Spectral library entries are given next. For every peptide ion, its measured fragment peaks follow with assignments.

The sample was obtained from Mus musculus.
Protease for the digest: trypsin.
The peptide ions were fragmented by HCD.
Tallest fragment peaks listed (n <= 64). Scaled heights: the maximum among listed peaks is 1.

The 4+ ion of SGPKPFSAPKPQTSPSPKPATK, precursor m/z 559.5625
129.103:0.63 y1-H2O
130.087:0.13 y1-NH3
147.113:0.12 y1
157.098:0.10 int. SP-CO
169.098:0.06 int. AP
185.093:0.10 int. SP
217.135:0.09
226.118:0.14 int. PQ
226.157:1.00 int. PK
230.153:0.07 y2-H2O
248.161:0.11 y2
270.147:0.12 int. PAT
309.161:0.06 int. PQT-H2O
321.205:0.12 y6(2+)
327.170:0.11 int. PQT
370.210:0.11 b4
377.703:0.08 b8-H2O(2+)
398.243:0.08 y4-H2O
413.250:0.10 y8(2+)
413.566:0.06 y12(3+)
413.904:0.08 y12(3+)+i
414.211:0.08
416.254:0.65 y4
465.251:0.09
534.304:0.07
544.337:0.06
555.314:0.20 p-NH3(4+)
555.562:0.21 p-NH3(4+)+i
603.332:0.09 b12-NH3(2+)
610.839:0.07 y12-H2O(2+)
611.346:0.15
612.340:0.14
614.335:0.10 b6
619.848:0.20 y12(2+)
620.347:0.32
621.339:0.07
623.368:0.12
628.350:0.12 int. PKPFSA
639.348:0.07 int. PKPQTS
641.403:0.43 y6
653.357:0.09 b13-H2O(2+)
653.859:0.16 b13-NH3(2+)
662.359:0.07 b13(2+)
662.864:0.09 b13(2+)+i
683.361:0.17 b7-H2O
696.874:0.06 b14-H2O(2+)
697.377:0.19 b14-NH3(2+)
701.370:0.21 b7
705.883:0.08 b14(2+)
706.383:0.19
728.434:0.12 y7
732.329:0.06
732.912:0.10
754.401:0.07 b15(2+)
772.406:0.54 b8
789.417:0.10 b16-NH3(2+)
798.422:0.11
807.472:0.07 y8-H2O
808.488:0.06
811.963:0.09
825.490:0.33 y8
885.498:0.06
997.555:0.07 b10
1013.557:0.09 y10
Conf.: very strong, 99%

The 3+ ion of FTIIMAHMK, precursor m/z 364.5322
120.081:1.00 imm(F)
129.102:0.13 y1-H2O
130.086:0.05 y1-NH3
141.102:0.05
143.118:0.09
147.113:0.13 y1
159.113:0.12
169.097:0.27
169.133:0.08
173.130:0.03
175.119:0.04
176.107:0.28
177.108:0.03
181.106:0.05
183.150:0.02
186.091:0.04
187.109:0.05
187.144:0.37
192.077:0.02
193.109:0.04
197.131:0.04
199.181:0.09
201.126:0.02
209.103:0.07
211.144:0.02
214.649:0.02
215.139:0.06
218.150:0.02
219.150:0.31
221.128:0.08 a2
242.188:0.04
245.135:0.03
247.145:0.05
249.128:0.02 b2
251.044:0.02
252.052:0.05
260.198:0.17
269.108:0.10
278.154:0.08 y2
280.165:0.02
282.183:0.19
287.116:0.03
300.187:0.02
322.134:0.05
331.237:0.04
340.146:0.23 int. MAH
341.143:0.03
351.208:0.04
369.213:0.05
379.206:0.02
415.217:0.10 y3
425.234:0.06
428.289:0.41
453.229:0.07 int. IMAH
471.188:0.03 int. MAHM
486.255:0.08 y4
508.277:0.03
523.351:0.02
541.376:0.06
617.293:0.11 y5
628.405:0.15
730.370:0.07 y6
731.387:0.04
1040.124:0.02
Conf.: very strong, 99%

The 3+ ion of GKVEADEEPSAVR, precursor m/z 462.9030
120.081:0.04
129.103:0.40
130.050:0.05
130.086:0.06
131.118:0.09
136.077:0.10
147.115:0.06
158.093:0.04 y1-NH3
175.120:0.31 y1
186.126:0.09 b2
229.124:0.06
241.084:0.11
245.078:0.07 int. DE
265.161:0.29 y5(2+)
273.030:0.12
274.186:0.06 y2
297.154:0.08
316.119:0.07 int. EAD
342.025:0.09
345.228:0.15 y3
359.027:0.10
360.032:0.22
396.221:0.07 b4-H2O
414.241:0.09 b4
430.094:0.18
432.262:0.51 y4
442.242:0.07
511.296:0.15 y5-H2O
512.292:0.08 y5-NH3
529.315:1.00 y5
531.307:0.07
569.265:0.09
600.301:0.12 b6
640.349:0.10 y6-H2O
683.387:0.09
684.381:0.07
729.329:0.09
730.361:0.08
Conf.: very strong, 99%

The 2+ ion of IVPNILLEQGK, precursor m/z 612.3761
120.081:0.10
129.102:0.11 y1-H2O
131.117:0.10
136.076:0.07
147.114:0.05 y1
161.083:0.03
167.082:0.06
175.120:0.08
184.110:0.10
185.110:0.03
185.166:0.73 a2
186.131:0.04
190.083:0.05
200.140:0.04
204.135:0.14 y2
212.104:1.00
213.161:0.17 b2
240.100:0.04
280.168:0.11
297.193:0.05
314.184:0.10 y3-H2O
315.170:0.14 y3-NH3
323.211:0.04
325.190:0.44 int. PNI
330.144:0.06
332.197:0.15 y3
341.220:0.03 int. NIL
348.154:0.03
393.254:0.15
410.281:0.06
421.254:0.06
426.208:0.04
438.272:0.11 int. PNIL
443.228:0.11 y4-H2O
456.261:0.03
461.240:0.22 y4
497.793:0.03 y9-NH3(2+)
498.290:0.10
506.302:0.13 y9(2+)
506.802:0.69
507.326:0.04
551.355:0.05
559.313:0.04
567.328:0.04
574.326:0.44 y5
574.506:0.04
680.393:0.04
681.400:0.06
687.411:0.41 y6
688.412:0.50
689.387:0.20
761.414:0.05
763.433:0.16
764.439:0.16
765.429:0.04
800.499:0.22 y7
801.496:0.42
876.515:0.06
898.511:0.03
902.501:0.14
914.539:0.13 y8
915.545:0.31
1011.604:0.10 y9
1012.596:0.42
Conf.: very strong, 99%